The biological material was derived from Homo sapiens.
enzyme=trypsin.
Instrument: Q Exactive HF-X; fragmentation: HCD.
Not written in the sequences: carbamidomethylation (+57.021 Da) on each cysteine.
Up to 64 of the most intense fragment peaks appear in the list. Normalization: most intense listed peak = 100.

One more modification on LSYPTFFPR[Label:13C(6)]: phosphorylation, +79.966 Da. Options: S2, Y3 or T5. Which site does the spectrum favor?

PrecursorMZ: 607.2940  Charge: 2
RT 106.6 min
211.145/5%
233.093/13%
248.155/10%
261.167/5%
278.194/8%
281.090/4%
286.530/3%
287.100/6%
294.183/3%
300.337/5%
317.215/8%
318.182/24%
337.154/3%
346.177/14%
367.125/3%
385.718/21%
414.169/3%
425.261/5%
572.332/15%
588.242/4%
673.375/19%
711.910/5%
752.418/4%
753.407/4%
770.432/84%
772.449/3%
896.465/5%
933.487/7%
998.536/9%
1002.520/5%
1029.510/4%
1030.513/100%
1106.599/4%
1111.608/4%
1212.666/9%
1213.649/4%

Site: S2. Peptide: LS[Phospho]YPTFFPR[Label:13C(6)]. With the modification on S2 there is a fit to b2 at 281.090 and y7 at 933.487; with it on Y3 there is not. Modification at S2 explains y6++ at 385.718, y5 at 673.375 and y6 at 770.432; modification at T5 does not.

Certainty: secure
Peaks accounted for: 770.432 (y6); 385.718 (y6++); 673.375 (y5); 572.332 (y4); 346.177 (b3-H3PO4); 278.194 (y2); 933.487 (y7); 1002.520 (y8-H3PO4); 425.261 (y3); 261.167 (y2-NH3); 281.090 (b2); 753.407 (y6-NH3); 752.418 (y6-H2O)